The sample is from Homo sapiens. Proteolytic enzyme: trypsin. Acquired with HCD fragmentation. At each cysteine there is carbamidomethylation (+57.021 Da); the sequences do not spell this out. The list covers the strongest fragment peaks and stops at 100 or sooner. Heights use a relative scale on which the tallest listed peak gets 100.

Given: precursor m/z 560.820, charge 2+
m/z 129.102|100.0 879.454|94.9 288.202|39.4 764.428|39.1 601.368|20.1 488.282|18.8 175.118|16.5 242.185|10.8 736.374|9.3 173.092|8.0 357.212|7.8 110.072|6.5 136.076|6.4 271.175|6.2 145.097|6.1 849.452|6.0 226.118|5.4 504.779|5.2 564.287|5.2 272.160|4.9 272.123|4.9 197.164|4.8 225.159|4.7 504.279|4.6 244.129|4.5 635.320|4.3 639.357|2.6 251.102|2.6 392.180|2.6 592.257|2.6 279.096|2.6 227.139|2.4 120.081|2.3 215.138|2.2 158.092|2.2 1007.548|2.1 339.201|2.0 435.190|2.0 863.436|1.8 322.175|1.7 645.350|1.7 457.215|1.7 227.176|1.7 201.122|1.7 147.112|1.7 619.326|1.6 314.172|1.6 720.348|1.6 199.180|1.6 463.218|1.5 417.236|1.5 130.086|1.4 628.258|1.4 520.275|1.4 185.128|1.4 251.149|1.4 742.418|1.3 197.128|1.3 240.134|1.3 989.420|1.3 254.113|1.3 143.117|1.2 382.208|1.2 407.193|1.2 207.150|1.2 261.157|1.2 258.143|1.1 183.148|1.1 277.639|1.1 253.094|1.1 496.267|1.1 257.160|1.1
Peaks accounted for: 175.12 y1; 288.20 y2; 488.28 y4; 601.37 y5; 764.43 y6; 879.45 y7; 1007.55 y8; 504.28 y8^2+; 242.19 b2; 357.21 b3; 520.28 b4; 158.09 y1-NH3; 271.18 y2-NH3; 225.16 b2-NH3; 339.20 b3-H2O; 185.13 int. LA; 244.13 int. KD; 251.10 int. DY-CO; 279.10 int. DY; 314.17 int. LAQ(+0.98); 392.18 int. DYL; 407.19 int. KDY; 463.22 int. DYLA; 136.08 imm. Y; 504.78 y8^2+ 13C
What it could be: {"LKDYLAQ(+0.98)IR": "firm"}
Modifications: deamidation on Q7
Explained intensity: 58%
Bonds covered: 7 of 8
From protein: Ras association domain-containing protein 8 (RASSF8, Q8NHQ8)
Position in protein: 258-266
Order not fixed by the main ion series: A6-Q7